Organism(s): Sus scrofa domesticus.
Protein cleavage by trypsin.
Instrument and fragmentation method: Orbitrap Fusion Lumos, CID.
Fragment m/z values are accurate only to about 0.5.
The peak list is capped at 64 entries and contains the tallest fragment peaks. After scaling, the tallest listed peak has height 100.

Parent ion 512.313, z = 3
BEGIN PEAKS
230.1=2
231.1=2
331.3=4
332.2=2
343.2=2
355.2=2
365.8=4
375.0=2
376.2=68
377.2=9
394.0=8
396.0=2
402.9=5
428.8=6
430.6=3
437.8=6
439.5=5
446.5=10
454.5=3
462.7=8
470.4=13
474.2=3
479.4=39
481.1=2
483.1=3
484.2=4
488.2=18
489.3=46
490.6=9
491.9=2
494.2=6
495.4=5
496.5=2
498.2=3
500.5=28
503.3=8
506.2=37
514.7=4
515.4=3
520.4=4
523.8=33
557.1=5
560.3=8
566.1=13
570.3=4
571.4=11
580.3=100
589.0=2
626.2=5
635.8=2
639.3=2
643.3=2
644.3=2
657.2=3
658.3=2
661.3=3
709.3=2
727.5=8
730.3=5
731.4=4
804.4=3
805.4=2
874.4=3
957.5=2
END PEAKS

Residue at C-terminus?
K = lysine.

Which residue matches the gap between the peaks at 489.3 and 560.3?
Gap of 71.0 observed, consistent with residue mass 71.0 for alanine (A).

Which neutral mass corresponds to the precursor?
1533.917 Da, i.e. (m/z − 1.00728) × 3.

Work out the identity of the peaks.
343.2 is b1; 376.2 is y1; 377.2 is y1 M+1; 446.5 is y6-18^2+; 479.4 is b7-18^2+; 488.2 is b7^2+; 489.3 is y2; 506.2 is p-18^3+; 523.8 is b8^2+; 560.3 is y3; 571.4 is b9-18^2+; 580.3 is b9^2+; 661.3 is y4; 709.3 is b5-18; 874.4 is b6; 957.5 is b7-18

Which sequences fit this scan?
1. (tmt)-IPADTFTALK(tmt) | 0.99

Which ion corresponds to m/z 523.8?
What appears at m/z 523.8 is b8^2+, namely the first 8 residues (IPADTFTA), charge 2+.

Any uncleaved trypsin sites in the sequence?
Missed sites: 0.